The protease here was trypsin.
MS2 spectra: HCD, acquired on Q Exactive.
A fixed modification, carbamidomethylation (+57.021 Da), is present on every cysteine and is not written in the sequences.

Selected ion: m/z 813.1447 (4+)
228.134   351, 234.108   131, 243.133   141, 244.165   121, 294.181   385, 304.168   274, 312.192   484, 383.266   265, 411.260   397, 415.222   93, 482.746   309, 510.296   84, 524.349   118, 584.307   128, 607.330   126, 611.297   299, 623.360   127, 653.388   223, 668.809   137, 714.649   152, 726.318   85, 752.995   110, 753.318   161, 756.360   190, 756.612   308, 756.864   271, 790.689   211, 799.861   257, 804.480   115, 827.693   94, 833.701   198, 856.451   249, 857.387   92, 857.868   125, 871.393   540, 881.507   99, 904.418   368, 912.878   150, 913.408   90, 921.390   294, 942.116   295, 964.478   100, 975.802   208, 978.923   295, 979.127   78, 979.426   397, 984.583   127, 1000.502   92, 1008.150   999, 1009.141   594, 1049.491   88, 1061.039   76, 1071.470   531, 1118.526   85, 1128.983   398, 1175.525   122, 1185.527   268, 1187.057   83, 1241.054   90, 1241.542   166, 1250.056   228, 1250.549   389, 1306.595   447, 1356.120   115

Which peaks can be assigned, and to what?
{"228.134": "b2+", "243.133": "internal-LE", "294.181": "internal-LPT-H2O", "304.168": "y4++", "312.192": "internal-LPT", "411.260": "internal-PTLV", "482.746": "y7++", "607.330": "y4+", "611.297": "y10++", "653.388": "internal-PTLVLE", "668.809": "y11++", "714.649": "y18+++", "726.318": "y12++", "752.995": "y19+++", "756.360": "y26++++", "756.612": "y26++++ M+1", "756.864": "y26++++ M+2", "790.689": "y20+++", "799.861": "y13++", "833.701": "y21+++", "871.393": "y22+++", "904.418": "y23+++", "912.878": "y15-NH3++", "921.390": "y15++", "942.116": "y24+++", "964.478": "y7+", "975.802": "y25+++", "978.923": "y16++", "979.426": "y16++ M+1", "1008.150": "y26+++", "1071.470": "y18++", "1128.983": "y19++", "1185.527": "y20++", "1241.054": "y21-H2O++", "1241.542": "y21-NH3++", "1250.056": "y21++", "1250.549": "y21++ M+1", "1306.595": "y22++", "1356.120": "y23++"}

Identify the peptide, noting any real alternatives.
1. NLPTLVLEIDGKDQDFDDAADIEDRFER (high, 99%)